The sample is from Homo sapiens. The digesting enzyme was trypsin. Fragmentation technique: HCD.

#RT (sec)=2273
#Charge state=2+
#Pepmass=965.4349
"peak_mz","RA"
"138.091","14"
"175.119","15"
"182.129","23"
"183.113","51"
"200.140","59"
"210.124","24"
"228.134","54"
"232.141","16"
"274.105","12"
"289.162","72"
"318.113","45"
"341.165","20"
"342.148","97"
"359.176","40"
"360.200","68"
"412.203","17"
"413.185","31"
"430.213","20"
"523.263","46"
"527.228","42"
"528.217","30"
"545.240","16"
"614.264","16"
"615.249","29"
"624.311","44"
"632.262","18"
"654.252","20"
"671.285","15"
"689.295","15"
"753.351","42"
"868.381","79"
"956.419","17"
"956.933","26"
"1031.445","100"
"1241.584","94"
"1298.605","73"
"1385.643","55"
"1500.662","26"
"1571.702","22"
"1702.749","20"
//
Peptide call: QVMADSGPIYDQ(+0.98)TYAGGR
ID confidence: very high
Elemental formula: C82H124N22O30S; Mass error: -1.1 ppm; Matched intensity: 91%; Observed mass: 1928.855 Da; Residues the ladder does not order: Q1-V2, P8-I9
Peak identities: 175.119 = y1+, 200.140 = a2+, 210.124 = b2-H2O+, 228.134 = b2+, 232.141 = y2+, 274.105 = int ADS, 289.162 = y3+, 318.113 = int MAD, 341.165 = b3-H2O+, 342.148 = b3-NH3+, 359.176 = b3+, 360.200 = y4+, 412.203 = b4-H2O+, 413.185 = b4-NH3+, 430.213 = b4+, 523.263 = y5+, 527.228 = b5-H2O+, 528.217 = b5-NH3+, 545.240 = b5+, 614.264 = b6-H2O+, 615.249 = b6-NH3+, 624.311 = y6+, 671.285 = b7-H2O+, 689.295 = b7+, 753.351 = y7+, 868.381 = y8+, 956.933 = precursor-NH3++, 1031.445 = y9+, 1241.584 = y11+, 1298.605 = y12+, 1385.643 = y13+, 1500.662 = y14+, 1571.702 = y15+, 1702.749 = y16+